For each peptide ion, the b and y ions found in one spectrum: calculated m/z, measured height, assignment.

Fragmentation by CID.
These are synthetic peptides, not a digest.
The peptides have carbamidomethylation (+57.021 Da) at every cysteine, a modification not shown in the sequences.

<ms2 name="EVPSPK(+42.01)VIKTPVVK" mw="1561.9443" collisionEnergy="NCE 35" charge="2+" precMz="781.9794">
<ms2>
<Peak moz="442.302" relInt="3" annotation="y4"/>
<Peak moz="543.350" relInt="3" annotation="y5"/>
<Peak moz="575.882" relInt="12" annotation="y10^2+"/>
<Peak moz="619.398" relInt="1" annotation="y11^2+"/>
<Peak moz="659.392" relInt="8" annotation="b12^2+"/>
<Peak moz="667.924" relInt="100" annotation="y12^2+"/>
<Peak moz="671.445" relInt="2" annotation="y6"/>
<Peak moz="708.927" relInt="2" annotation="b13^2+"/>
<Peak moz="717.458" relInt="5" annotation="y13^2+"/>
<Peak moz="883.598" relInt="2" annotation="y8"/>
<Peak moz="1150.756" relInt="4" annotation="y10"/>
<Peak moz="1237.788" relInt="1" annotation="y11"/>
<Peak moz="1334.841" relInt="3" annotation="y12"/>
</ms2>
</ms2>

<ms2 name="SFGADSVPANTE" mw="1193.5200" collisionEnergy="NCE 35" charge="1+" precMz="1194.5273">
<ms2>
<Peak moz="478.193" relInt="1" annotation="b5"/>
<Peak moz="531.241" relInt="100" annotation="y5"/>
<Peak moz="630.309" relInt="2" annotation="y6"/>
<Peak moz="664.294" relInt="5" annotation="b7"/>
<Peak moz="717.341" relInt="2" annotation="y7"/>
<Peak moz="832.384" relInt="3" annotation="b9"/>
<Peak moz="946.427" relInt="4" annotation="b10"/>
<Peak moz="960.427" relInt="4" annotation="y10"/>
<Peak moz="1047.474" relInt="10" annotation="b11"/>
</ms2>
</ms2>

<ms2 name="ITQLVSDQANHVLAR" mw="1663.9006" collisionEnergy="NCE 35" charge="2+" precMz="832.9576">
<ms2>
<Peak moz="246.156" relInt="5" annotation="y2"/>
<Peak moz="343.198" relInt="22" annotation="b3"/>
<Peak moz="359.240" relInt="24" annotation="y3"/>
<Peak moz="454.757" relInt="4" annotation="y8^2+"/>
<Peak moz="456.282" relInt="25" annotation="b4"/>
<Peak moz="458.309" relInt="22" annotation="y4"/>
<Peak moz="512.270" relInt="2" annotation="y9^2+"/>
<Peak moz="555.350" relInt="20" annotation="b5"/>
<Peak moz="595.367" relInt="27" annotation="y5"/>
<Peak moz="604.307" relInt="2" annotation="b11^2+"/>
<Peak moz="605.320" relInt="5" annotation="y11^2+"/>
<Peak moz="642.382" relInt="5" annotation="b6"/>
<Peak moz="653.841" relInt="4" annotation="b12^2+"/>
<Peak moz="661.862" relInt="5" annotation="y12^2+"/>
<Peak moz="709.410" relInt="38" annotation="y6"/>
<Peak moz="710.383" relInt="29" annotation="b13^2+"/>
<Peak moz="725.892" relInt="5" annotation="y13^2+"/>
<Peak moz="757.409" relInt="7" annotation="b7"/>
<Peak moz="780.448" relInt="53" annotation="y7"/>
<Peak moz="885.468" relInt="7" annotation="b8"/>
<Peak moz="908.506" relInt="42" annotation="y8"/>
<Peak moz="956.505" relInt="9" annotation="b9"/>
<Peak moz="1023.533" relInt="25" annotation="y9"/>
<Peak moz="1070.548" relInt="4" annotation="b10"/>
<Peak moz="1110.565" relInt="100" annotation="y10"/>
<Peak moz="1207.607" relInt="9" annotation="b11"/>
<Peak moz="1209.633" relInt="35" annotation="y11"/>
<Peak moz="1306.675" relInt="13" annotation="b12"/>
<Peak moz="1322.718" relInt="5" annotation="y12"/>
<Peak moz="1419.759" relInt="4" annotation="b13"/>
</ms2>
</ms2>